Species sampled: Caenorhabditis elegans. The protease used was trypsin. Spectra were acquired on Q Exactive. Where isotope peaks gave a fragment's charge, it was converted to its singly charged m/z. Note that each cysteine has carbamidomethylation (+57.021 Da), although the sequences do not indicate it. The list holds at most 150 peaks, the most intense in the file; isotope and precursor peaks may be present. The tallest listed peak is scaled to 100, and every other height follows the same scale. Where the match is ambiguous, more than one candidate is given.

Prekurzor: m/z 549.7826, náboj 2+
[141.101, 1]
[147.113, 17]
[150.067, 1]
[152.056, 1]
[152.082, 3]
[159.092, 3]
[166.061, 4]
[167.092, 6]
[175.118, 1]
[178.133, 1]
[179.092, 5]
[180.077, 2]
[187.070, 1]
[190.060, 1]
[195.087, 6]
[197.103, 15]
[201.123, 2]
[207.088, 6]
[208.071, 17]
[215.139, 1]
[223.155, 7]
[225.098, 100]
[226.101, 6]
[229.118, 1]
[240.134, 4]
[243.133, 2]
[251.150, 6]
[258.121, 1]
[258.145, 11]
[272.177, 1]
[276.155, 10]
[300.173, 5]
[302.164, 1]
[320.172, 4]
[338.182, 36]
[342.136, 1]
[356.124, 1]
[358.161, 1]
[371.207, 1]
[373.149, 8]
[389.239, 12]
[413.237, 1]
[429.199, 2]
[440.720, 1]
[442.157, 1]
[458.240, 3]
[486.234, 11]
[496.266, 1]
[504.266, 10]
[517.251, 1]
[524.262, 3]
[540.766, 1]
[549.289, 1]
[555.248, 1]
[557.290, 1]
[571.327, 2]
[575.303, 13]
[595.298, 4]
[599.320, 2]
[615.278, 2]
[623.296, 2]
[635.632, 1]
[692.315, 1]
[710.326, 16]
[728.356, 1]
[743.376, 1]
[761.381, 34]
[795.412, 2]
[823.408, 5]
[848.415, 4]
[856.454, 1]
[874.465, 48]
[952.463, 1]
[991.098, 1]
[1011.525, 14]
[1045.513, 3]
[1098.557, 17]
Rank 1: SHLWADIEK (confident, 99%)
Elemental formula: C50H75N13O15
Error: +0.1 ppm
Explained intensity: 84%
Bond coverage: 8 of 8
From protein: Large ribosomal subunit protein uL4 (rpl-4, O02056)
Precursor neutral mass: 1097.551 Da
Order taken from the database: none
Annotated peaks: 147.113 = y1, 159.092 = immonium W, 187.070 = internal AD, 197.103 = a2, 201.123 = internal DI-28, 207.088 = b2-18, 215.139 = internal IE-28, 223.155 = internal HL-28, 225.098 = b2, 226.101 = b2 iso1, 229.118 = internal DI, 243.133 = internal IE, 251.150 = internal HL, 258.145 = y2-18, 272.177 = internal LW-28, 276.155 = y2, 300.173 = internal LW, 320.172 = b3-18, 338.182 = b3, 358.161 = internal DIE, 371.207 = internal LWA, 373.149 = internal WAD, 389.239 = y3, 429.199 = internal ADIE, 486.234 = internal LWAD, 496.266 = a4, 504.266 = y4, 524.262 = b4, 557.290 = y5-18, 575.303 = y5, 595.298 = b5, 692.315 = b6-18, 710.326 = b6, 743.376 = y6-18, 761.381 = y6, 795.412 = a7, 823.408 = b7, 856.454 = y7-18, 874.465 = y7, 1011.525 = y8, 1098.557 = prec